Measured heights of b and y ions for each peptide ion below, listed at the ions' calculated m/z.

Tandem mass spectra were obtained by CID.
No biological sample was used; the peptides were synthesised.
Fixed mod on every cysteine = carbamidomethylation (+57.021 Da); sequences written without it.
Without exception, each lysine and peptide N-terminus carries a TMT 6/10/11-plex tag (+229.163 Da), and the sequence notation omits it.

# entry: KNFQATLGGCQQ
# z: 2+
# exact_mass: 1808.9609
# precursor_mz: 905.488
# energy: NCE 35
| mass | RA | ion |
| :--- | :--- | :--- |
| 275.14 | 30 | y2+ |
| 435.17 | 10 | y3+ |
| 492.19 | 20 | y4+ |
| 549.21 | 70 | y5+ |
| 574.85 | 180 | b6++ |
| 587.43 | 90 | b1+ |
| 631.39 | 160 | b7++ |
| 659.90 | 210 | b8++ |
| 662.29 | 90 | y6+ |
| 688.41 | 100 | b9++ |
| 701.47 | 90 | b2+ |
| 763.34 | 70 | y7+ |
| 768.42 | 280 | b10++ |
| 832.45 | 1000 | b11++ |
| 834.38 | 80 | y8+ |
| 848.54 | 110 | b3+ |
| 976.60 | 190 | b4+ |
| 1047.64 | 200 | b5+ |
| 1148.68 | 190 | b6+ |
| 1223.55 | 10 | y11+ |
| 1261.77 | 200 | b7+ |
| 1318.79 | 80 | b8+ |
| 1375.81 | 80 | b9+ |
| 1535.84 | 50 | b10+ |
$$$$

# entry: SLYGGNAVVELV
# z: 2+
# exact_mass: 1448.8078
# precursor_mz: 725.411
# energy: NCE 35
| mass | RA | ion |
| :--- | :--- | :--- |
| 231.17 | 136 | y2+ |
| 317.20 | 91 | b1+ |
| 360.21 | 136 | y3+ |
| 430.29 | 318 | b2+ |
| 459.28 | 318 | y4+ |
| 558.35 | 91 | y5+ |
| 593.35 | 182 | b3+ |
| 629.39 | 91 | y6+ |
| 650.37 | 91 | b4+ |
| 707.39 | 1000 | b5+ |
| 857.47 | 91 | y9+ |
| 892.47 | 136 | b7+ |
| 991.54 | 863 | b8+ |
| 1020.54 | 45 | y10+ |
| 1090.61 | 454 | b9+ |
| 1219.65 | 454 | b10+ |
$$$$

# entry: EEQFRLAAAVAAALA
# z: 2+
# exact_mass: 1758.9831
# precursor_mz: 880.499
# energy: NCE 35
| mass | RA | ion |
| :--- | :--- | :--- |
| 359.21 | 10 | b1+ |
| 488.26 | 20 | b2+ |
| 552.31 | 10 | b7++ |
| 587.82 | 20 | b8++ |
| 616.31 | 20 | b3+ |
| 623.34 | 120 | b9++ |
| 672.88 | 240 | b10++ |
| 708.40 | 420 | b11++ |
| 743.91 | 590 | b12++ |
| 763.38 | 10 | b4+ |
| 779.43 | 1000 | b13++ |
| 835.97 | 420 | b14++ |
| 997.62 | 10 | y11+ |
| 1103.60 | 20 | b7+ |
| 1174.64 | 20 | b8+ |
| 1245.68 | 30 | b9+ |
| 1272.74 | 20 | y13+ |
| 1344.75 | 40 | b10+ |
| 1401.78 | 10 | y14+ |
| 1415.78 | 20 | b11+ |
| 1486.82 | 20 | b12+ |
| 1557.86 | 20 | b13+ |
$$$$

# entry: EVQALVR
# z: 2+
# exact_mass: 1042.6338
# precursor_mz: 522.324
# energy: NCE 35
| mass | RA | ion |
| :--- | :--- | :--- |
| 175.12 | 350 | y1+ |
| 274.19 | 50 | y2+ |
| 293.69 | 70 | y5++ |
| 359.21 | 300 | b1+ |
| 387.27 | 50 | y3+ |
| 458.31 | 270 | y4+ |
| 586.37 | 400 | y5+ |
| 657.38 | 900 | b4+ |
| 685.44 | 460 | y6+ |
| 770.46 | 1000 | b5+ |
| 869.53 | 690 | b6+ |
$$$$

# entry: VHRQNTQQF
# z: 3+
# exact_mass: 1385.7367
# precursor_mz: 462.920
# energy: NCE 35
| mass | RA | ion |
| :--- | :--- | :--- |
| 166.09 | 150 | y1+ |
| 294.14 | 50 | y2+ |
| 311.70 | 10 | b3++ |
| 375.73 | 20 | b4++ |
| 432.75 | 90 | b5++ |
| 483.28 | 80 | b6++ |
| 547.31 | 670 | b7++ |
| 611.34 | 1000 | b8++ |
$$$$

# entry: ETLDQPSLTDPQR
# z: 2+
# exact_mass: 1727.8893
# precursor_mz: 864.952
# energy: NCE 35
| mass | RA | ion |
| :--- | :--- | :--- |
| 359.21 | 50 | b1+ |
| 400.23 | 870 | y3+ |
| 460.26 | 50 | b2+ |
| 515.26 | 10 | y4+ |
| 573.34 | 40 | b3+ |
| 616.30 | 10 | y5+ |
| 688.37 | 900 | b4+ |
| 729.39 | 10 | y6+ |
| 816.43 | 250 | b5+ |
| 913.48 | 160 | b6+ |
| 1000.51 | 20 | b7+ |
| 1041.53 | 420 | y9+ |
| 1113.60 | 30 | b8+ |
| 1156.56 | 60 | y10+ |
| 1214.65 | 30 | b9+ |
| 1269.64 | 30 | y11+ |
| 1329.67 | 1000 | b10+ |
| 1370.69 | 50 | y12+ |
| 1554.78 | 10 | b12+ |
$$$$

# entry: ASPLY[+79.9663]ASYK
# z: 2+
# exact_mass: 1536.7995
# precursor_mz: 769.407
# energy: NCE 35
| mass | RA | ion |
| :--- | :--- | :--- |
| 301.21 | 370 | b1+ |
| 376.28 | 260 | y1+ |
| 388.24 | 720 | b2+ |
| 485.29 | 30 | b3+ |
| 527.26 | 20 | y6++ |
| 539.34 | 240 | y2+ |
| 575.79 | 60 | y7++ |
| 598.38 | 90 | b4+ |
| 619.31 | 60 | y8++ |
| 626.37 | 200 | y3+ |
| 697.41 | 260 | y4+ |
| 841.41 | 130 | b5+ |
| 912.44 | 140 | b6+ |
| 940.44 | 160 | y5+ |
| 999.47 | 50 | b7+ |
| 1053.52 | 100 | y6+ |
| 1150.57 | 1000 | y7+ |
| 1162.54 | 60 | b8+ |
| 1237.61 | 350 | y8+ |
$$$$